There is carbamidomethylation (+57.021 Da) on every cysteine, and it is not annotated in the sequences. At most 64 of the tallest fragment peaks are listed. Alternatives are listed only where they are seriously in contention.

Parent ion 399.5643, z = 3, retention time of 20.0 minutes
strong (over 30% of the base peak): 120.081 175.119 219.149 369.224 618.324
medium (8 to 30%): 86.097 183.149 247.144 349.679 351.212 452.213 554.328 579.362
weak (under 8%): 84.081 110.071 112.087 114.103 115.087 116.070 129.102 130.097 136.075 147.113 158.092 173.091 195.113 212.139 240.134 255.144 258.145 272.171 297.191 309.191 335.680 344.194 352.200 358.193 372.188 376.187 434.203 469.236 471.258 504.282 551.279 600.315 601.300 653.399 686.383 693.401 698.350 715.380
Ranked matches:
* FVEKNPIPPR	99%
Modifications: none; Molecular formula: C56H89N15O14; Theoretical neutral mass: 1195.6713 Da; Precursor error: -0.2 ppm; Organism: Sordaria macrospora; Measured neutral mass: 1195.671 Da
Marked peaks: 84.08 = Imm-K-17, 86.10 = Imm-L/I, 112.09 = Imm-R-17, 120.08 = Imm-F, 158.09 = y1-17, 175.12 = y1, 195.11 = internal PP, 219.15 = a2, 240.13 = internal EK-18, 247.14 = b2, 255.14 = y2-17, 258.15 = internal EK, 272.17 = y2, 349.68 = b6-17(2+), 351.21 = y3-18, 352.20 = y3-17, 358.19 = b6(2+), 369.22 = y3, 372.19 = internal EKN, 376.19 = b3, 471.26 = internal VEKN, 504.28 = b4, 579.36 = y5, 600.32 = b5-18, 601.30 = b5-17, 618.32 = b5, 693.40 = y6, 698.35 = b6-17, 715.38 = b6

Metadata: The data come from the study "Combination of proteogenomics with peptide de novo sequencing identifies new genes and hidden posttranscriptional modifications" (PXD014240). Organism(s): Sordaria macrospora. Sample details: strain: R19027 (wild type); genotype: wild type; genome: PRJNA391581; material: mycelium; time: 7 days; medium: BMM liquid medium; method: trypsin digestion, pH 8. The digest was prepared with trypsin.